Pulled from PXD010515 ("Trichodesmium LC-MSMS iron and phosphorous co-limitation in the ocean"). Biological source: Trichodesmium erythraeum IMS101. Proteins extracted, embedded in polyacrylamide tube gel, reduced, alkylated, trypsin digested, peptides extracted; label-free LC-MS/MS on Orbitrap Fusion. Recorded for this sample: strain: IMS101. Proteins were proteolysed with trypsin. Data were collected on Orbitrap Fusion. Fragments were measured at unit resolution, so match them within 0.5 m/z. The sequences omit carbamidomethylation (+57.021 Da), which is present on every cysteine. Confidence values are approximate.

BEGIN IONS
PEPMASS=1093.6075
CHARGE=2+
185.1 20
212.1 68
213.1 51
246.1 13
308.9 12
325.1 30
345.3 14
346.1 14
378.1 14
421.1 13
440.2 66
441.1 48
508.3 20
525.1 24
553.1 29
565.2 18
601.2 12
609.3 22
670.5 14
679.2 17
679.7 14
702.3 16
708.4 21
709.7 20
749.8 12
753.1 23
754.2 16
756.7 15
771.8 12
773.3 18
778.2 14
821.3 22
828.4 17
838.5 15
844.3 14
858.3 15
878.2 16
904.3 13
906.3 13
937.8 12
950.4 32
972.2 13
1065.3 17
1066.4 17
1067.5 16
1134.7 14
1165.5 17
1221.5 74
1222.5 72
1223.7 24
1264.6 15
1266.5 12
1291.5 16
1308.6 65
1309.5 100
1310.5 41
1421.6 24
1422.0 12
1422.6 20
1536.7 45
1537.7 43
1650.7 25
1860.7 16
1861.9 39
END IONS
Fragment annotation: {"185.1": "a2", "246.1": "y2", "345.3": "y3", "508.3": "y4", "609.3": "y5", "702.3": "y13-H2O^2", "708.4": "y6", "821.3": "y7", "950.4": "y8", "1221.5": "y11", "1291.5": "y12-NH3", "1308.6": "y12", "1421.6": "y13", "1536.7": "y14", "1537.7": "y14 iso1", "1860.7": "y17"}
Best hit: LVLPNLDLSGVDELVTYVAR, 99%
PTMs: none; Chemical formula: C99H164N24O31; Calculated monoisotopic mass: 2185.1994 Da; Precursor mass error: +0.5 ppm; Intensity explained: 29%; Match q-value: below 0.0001; Source protein: Glycosyl transferase, group 1 (Tery_1356, Q116A5); Taxon: Trichodesmium erythraeum; Observed mass: 2185.200 Da